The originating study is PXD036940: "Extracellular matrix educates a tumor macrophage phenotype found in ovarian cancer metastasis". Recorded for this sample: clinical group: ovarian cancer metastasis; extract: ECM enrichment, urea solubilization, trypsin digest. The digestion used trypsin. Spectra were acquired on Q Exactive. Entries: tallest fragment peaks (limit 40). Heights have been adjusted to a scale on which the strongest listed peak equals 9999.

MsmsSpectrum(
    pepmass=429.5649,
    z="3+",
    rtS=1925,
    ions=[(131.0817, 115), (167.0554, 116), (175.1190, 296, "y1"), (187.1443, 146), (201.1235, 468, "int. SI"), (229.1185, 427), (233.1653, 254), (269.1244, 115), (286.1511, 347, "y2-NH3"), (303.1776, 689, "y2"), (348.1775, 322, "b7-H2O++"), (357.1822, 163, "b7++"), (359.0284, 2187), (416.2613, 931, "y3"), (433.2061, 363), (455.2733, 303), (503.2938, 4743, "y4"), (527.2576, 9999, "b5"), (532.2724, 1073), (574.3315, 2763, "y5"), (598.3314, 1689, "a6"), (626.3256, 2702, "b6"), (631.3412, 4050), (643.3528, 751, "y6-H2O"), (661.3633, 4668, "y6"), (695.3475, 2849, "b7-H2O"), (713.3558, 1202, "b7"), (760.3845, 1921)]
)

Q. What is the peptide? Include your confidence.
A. RPASN[Deamidated]VSASIQR (highly likely)